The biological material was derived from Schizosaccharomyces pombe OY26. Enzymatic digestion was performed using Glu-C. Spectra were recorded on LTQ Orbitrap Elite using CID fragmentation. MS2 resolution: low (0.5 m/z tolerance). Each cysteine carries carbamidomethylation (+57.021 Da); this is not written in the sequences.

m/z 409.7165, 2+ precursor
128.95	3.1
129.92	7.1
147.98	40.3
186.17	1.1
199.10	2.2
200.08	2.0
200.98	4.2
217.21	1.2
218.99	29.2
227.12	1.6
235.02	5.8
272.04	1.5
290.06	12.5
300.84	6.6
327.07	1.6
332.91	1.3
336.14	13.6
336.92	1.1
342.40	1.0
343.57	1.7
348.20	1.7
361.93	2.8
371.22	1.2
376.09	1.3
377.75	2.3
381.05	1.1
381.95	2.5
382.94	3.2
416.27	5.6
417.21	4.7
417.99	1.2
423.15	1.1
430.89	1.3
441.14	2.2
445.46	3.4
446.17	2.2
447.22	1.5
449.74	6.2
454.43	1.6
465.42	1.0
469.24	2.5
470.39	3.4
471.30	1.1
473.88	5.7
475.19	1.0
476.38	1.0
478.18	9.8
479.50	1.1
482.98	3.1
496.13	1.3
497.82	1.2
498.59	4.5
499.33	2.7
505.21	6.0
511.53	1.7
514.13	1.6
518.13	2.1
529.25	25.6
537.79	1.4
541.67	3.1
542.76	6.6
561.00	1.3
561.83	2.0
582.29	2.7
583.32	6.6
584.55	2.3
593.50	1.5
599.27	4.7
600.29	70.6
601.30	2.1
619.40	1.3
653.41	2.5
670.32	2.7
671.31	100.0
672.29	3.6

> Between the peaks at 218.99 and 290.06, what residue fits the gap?
The gap equals 71.07 and corresponds to alanine (A), which has a residue mass of 71.04.

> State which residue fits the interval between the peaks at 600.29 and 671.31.
The observed gap, 71.02, agrees with the residue mass of alanine (A), 71.04.

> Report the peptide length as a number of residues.
Its length is 8 residues.

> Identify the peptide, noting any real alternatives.
KATDIAAE (99%)

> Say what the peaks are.
m/z 671.31: b7
m/z 600.29: b6
m/z 147.98: y1
m/z 218.99: y2
m/z 529.25: b5
m/z 336.14: b7++
m/z 290.06: y3
m/z 583.32: b6-NH3
m/z 416.27: b4
m/z 582.29: b6-H2O
m/z 518.13: y5